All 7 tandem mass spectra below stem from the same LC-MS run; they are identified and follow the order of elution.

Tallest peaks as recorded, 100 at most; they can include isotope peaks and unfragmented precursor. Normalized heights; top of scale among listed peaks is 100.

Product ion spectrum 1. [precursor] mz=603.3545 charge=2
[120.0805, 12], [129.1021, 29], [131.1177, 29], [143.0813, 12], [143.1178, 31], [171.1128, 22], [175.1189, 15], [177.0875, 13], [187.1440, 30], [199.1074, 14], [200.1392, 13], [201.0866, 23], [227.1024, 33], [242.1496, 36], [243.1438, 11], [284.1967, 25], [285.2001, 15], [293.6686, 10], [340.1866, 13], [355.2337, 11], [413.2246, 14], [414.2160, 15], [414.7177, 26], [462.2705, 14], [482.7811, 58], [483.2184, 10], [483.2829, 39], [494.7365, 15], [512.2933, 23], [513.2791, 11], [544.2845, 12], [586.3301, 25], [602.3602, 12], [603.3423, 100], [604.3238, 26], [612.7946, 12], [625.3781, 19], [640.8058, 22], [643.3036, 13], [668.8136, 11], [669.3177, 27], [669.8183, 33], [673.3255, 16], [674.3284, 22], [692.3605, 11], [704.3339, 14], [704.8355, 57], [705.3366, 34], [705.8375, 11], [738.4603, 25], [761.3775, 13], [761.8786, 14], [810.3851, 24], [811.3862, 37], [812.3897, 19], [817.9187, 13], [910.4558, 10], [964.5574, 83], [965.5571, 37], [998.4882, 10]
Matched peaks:
m/z 175.12: y1
m/z 242.15: b2
m/z 340.19: int PEL
m/z 413.22: y3
m/z 482.78: y8^2
m/z 483.28: y8^2+i
m/z 512.29: y4
m/z 625.38: y5
m/z 738.46: y6
m/z 964.56: y8
m/z 965.56: y8+i
Ranking:
* LQPELIVTHR 0.99
Probable second peptide in the scan: GIILAGGPESVHEANSPR, 3+, precursor 601.98. Ions: b2 171.11, b3 284.20, y5 544.28, y6 673.33, y7 810.39

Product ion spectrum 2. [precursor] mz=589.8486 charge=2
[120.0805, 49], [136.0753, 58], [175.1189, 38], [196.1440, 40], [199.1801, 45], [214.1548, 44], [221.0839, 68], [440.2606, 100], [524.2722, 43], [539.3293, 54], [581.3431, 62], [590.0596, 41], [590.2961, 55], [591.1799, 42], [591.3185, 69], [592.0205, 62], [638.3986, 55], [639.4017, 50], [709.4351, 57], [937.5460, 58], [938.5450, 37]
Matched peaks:
m/z 175.12: y1
m/z 214.15: a2
m/z 440.26: y4
m/z 524.27: b5-17
m/z 539.33: y5
m/z 638.40: y6
m/z 709.44: y7
m/z 937.55: y9
m/z 938.55: y9+i
Ranking:
* QIDLAVVPAPR 0.99

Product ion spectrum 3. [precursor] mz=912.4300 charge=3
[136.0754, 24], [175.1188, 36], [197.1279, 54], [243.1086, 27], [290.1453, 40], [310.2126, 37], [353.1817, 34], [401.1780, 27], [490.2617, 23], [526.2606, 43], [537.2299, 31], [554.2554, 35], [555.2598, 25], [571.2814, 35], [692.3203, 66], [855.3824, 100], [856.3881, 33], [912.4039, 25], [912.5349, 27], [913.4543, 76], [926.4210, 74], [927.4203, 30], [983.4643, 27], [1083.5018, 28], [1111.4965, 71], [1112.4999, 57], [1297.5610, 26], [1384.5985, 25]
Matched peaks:
m/z 136.08: Y immonium
m/z 175.12: y1
m/z 197.13: int PV
m/z 243.11: int NQ
m/z 290.15: y2
m/z 310.21: int IPV
m/z 401.18: b4
m/z 490.26: y4
m/z 554.26: b6-17
m/z 555.26: b6-17+i
m/z 571.28: b6
m/z 692.32: y6
m/z 855.38: y7
m/z 856.39: y7+i
m/z 926.42: y8
m/z 927.42: y8+i
m/z 1111.50: y10
m/z 1112.50: y10+i
m/z 1297.56: y12
m/z 1384.60: y13
Ranking:
* ASNQGIPVILDDQSDAGQAYSDTVDR 0.90

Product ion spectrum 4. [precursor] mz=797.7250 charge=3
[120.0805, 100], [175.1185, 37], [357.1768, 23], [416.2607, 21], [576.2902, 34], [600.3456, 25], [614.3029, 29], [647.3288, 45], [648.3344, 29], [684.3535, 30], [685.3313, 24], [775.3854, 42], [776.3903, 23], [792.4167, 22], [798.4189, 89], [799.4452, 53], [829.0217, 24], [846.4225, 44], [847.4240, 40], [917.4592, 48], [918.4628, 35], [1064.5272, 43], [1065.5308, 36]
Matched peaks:
m/z 120.08: F immonium
m/z 175.12: y1
m/z 357.18: b3
m/z 416.26: y4
m/z 576.29: y5
m/z 647.33: y6
m/z 648.33: y6+i
m/z 684.35: b6
m/z 775.39: y7
m/z 776.39: y7+i
m/z 846.42: y8
m/z 847.42: y8+i
m/z 917.46: y9
m/z 918.46: y9+i
m/z 1064.53: y10
m/z 1065.53: y10+i
Ranking:
* LQDLDVIESNEAFAAQAC[+57.0215]AVAR 0.90

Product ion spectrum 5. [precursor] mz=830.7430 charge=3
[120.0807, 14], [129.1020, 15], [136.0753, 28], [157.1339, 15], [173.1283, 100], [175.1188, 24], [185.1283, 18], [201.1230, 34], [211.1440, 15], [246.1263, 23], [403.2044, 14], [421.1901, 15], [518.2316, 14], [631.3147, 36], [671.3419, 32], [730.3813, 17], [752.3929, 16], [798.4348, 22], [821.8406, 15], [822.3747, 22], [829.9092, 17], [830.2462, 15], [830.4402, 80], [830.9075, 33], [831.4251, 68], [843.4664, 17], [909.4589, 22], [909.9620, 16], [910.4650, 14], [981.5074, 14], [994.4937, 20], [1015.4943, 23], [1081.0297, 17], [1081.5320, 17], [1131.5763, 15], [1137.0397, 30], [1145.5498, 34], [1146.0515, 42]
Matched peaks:
m/z 120.08: F immonium
m/z 173.13: a2
m/z 175.12: y1
m/z 201.12: b2
m/z 403.20: y4
m/z 518.23: y5
m/z 631.31: y6
m/z 730.38: y7
m/z 843.47: y8
m/z 909.46: y16^2
m/z 909.96: y16^2+i
m/z 910.47: y16^2+2i
m/z 1081.03: y19^2
m/z 1081.53: y19^2+i
m/z 1137.04: y20-17^2
m/z 1145.55: y20^2
m/z 1146.05: y20^2+i
Ranking:
* TVEDEVAQRIEFDDLVIDNGGR 0.90

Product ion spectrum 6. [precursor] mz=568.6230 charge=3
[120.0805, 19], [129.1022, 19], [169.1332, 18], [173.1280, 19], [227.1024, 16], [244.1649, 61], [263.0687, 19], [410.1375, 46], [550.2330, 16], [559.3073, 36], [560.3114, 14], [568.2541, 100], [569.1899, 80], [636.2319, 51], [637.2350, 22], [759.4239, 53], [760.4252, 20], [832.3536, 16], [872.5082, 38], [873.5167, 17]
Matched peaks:
m/z 120.08: F immonium
m/z 129.10: y1-18
m/z 227.10: int PE
m/z 244.16: y2
m/z 263.07: b2
m/z 410.14: b3
m/z 559.31: y5
m/z 560.31: y5+i
m/z 636.23: b5
m/z 637.24: b5+i
m/z 759.42: y7
m/z 760.43: y7+i
m/z 832.35: b7
m/z 872.51: y8
m/z 873.52: y8+i
Ranking:
* M[+15.9949]DFPEPVISLSVEPK 0.99

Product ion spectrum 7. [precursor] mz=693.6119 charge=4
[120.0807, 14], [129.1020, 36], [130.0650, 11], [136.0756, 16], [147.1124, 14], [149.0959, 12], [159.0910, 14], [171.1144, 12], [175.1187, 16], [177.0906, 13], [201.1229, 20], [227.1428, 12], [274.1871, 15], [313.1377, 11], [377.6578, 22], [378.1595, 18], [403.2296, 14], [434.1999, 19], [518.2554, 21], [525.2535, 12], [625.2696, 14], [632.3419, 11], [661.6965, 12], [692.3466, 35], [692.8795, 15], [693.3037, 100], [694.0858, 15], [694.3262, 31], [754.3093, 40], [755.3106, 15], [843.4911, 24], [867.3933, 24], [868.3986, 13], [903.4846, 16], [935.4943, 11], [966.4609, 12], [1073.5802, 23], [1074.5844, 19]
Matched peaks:
m/z 120.08: F immonium
m/z 175.12: y1
m/z 201.12: int VT
m/z 274.19: y2
m/z 313.14: b5^2
m/z 377.66: b6^2
m/z 378.16: b6^2+i
m/z 403.23: y3
m/z 434.20: b7^2
m/z 518.26: y4
m/z 525.25: b9-18^2
m/z 625.27: b5
m/z 754.31: b6
m/z 755.31: b6+i
m/z 843.49: y7
m/z 867.39: b7
m/z 868.40: b7+i
m/z 903.48: y15^2
m/z 966.46: b8
m/z 1073.58: y9
m/z 1074.58: y9+i
Ranking:
* RHESDELVTNFELKTEVLLDEVR 0.90

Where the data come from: Recorded for this sample: material: biological traces on historical clothing; extract: SDS-PAGE single band, trypsin digest. Peptides were produced with trypsin as the protease. Measurements were performed with Orbitrap Astral as the instrument.